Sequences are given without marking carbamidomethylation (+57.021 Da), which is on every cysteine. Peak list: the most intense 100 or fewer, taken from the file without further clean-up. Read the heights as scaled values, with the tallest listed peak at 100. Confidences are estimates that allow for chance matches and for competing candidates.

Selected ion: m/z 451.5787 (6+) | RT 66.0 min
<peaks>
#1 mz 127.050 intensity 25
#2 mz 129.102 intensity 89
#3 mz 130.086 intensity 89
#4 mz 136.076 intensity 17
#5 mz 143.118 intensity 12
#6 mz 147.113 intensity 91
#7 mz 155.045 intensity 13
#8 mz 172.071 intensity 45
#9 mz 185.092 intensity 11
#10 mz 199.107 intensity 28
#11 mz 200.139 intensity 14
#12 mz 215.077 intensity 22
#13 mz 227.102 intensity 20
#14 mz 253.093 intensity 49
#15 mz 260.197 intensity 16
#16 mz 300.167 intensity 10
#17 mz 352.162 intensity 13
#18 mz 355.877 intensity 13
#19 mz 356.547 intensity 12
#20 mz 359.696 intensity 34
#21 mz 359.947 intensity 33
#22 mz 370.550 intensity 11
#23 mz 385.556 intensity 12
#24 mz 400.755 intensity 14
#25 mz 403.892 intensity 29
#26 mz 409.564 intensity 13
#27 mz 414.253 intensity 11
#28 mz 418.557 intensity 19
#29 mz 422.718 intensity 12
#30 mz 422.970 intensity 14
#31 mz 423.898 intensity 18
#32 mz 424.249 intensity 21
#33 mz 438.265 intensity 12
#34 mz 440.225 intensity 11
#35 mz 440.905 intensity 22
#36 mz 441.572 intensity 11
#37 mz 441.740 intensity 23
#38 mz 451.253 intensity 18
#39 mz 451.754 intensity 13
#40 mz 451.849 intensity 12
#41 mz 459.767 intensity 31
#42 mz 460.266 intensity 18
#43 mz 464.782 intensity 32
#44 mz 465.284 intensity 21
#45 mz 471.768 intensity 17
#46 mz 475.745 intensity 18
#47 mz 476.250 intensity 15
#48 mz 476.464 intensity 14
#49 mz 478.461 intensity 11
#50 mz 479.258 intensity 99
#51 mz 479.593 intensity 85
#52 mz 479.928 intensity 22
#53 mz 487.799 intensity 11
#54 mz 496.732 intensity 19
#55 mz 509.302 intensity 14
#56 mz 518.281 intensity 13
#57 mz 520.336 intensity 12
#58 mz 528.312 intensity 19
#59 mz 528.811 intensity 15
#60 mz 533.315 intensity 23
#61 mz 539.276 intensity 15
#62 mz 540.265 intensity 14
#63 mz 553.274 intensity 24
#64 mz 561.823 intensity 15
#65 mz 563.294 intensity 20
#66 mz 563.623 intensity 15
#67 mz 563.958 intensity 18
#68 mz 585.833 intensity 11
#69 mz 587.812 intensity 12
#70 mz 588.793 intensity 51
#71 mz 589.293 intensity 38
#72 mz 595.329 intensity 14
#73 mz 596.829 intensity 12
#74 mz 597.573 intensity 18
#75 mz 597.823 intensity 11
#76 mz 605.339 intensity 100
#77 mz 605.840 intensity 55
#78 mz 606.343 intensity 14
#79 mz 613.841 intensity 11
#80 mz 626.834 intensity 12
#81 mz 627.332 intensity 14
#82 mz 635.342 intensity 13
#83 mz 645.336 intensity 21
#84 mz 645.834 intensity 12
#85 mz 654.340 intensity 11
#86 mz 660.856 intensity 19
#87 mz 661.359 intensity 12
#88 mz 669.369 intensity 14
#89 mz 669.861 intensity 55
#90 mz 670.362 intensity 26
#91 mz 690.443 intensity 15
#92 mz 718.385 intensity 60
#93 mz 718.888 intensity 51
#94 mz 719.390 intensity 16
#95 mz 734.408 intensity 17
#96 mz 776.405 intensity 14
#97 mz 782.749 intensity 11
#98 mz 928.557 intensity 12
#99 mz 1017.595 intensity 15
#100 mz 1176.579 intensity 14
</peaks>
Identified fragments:
  129.10 y1-18
  130.09 y1-17
  147.11 y1
  199.11 internal PE-28
  215.08 b2
  227.10 internal PE
  253.09 internal HD
  260.20 y2
  300.17 a3
  352.16 internal VHD
  355.88 y9^3
  385.56 b10^3
  400.76 y7^2
  403.89 y11^3
  423.90 b11^3
  424.25 b7^2
  459.77 b8^2
  460.27 b8^2+i
  464.78 y8^2
  465.28 y8^2+i
  479.26 y13^3
  479.59 y13^3+i
  479.93 y13^3+2i
  509.30 b9^2
  520.34 internal LIRH
  533.32 y9^2
  561.82 y10^2
  563.29 y15^3
  596.83 y11-17^2
  605.34 y11^2
  605.84 y11^2+i
  606.34 y11^2+2i
  626.83 b11-17^2
  627.33 b11-17^2+i
  635.34 b11^2
  660.86 y12-18^2
  661.36 y12-18^2+i
  669.86 y12^2
  670.36 y12^2+i
  718.39 y13^2
  718.89 y13^2+i
  719.39 y13^2+2i
  734.41 b6
  928.56 y8
  1017.60 b9
Proposed sequence: [Carbamyl]-GNLIRHLAVHDPESGHQERALALK
ID confidence: possible
Neutral mass: 2703.429 Da

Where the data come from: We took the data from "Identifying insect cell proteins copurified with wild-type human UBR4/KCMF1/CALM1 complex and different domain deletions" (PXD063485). organism=Trichoplusia ni. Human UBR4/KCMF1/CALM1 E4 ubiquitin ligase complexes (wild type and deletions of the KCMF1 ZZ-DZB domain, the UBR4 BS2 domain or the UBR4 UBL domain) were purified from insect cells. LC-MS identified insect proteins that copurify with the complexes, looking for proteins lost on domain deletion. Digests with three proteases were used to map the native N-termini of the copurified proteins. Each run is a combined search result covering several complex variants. Conditions of this sample: strain: High Five cells; material: purified recombinant human UBR4/KCMF1/CALM1 complex with copurified insect proteins; extract: HisTrap affinity and size-exclusion purification. Proteins were subjected to digestion with trypsin. Setup: Orbitrap Exploris 480, HCD.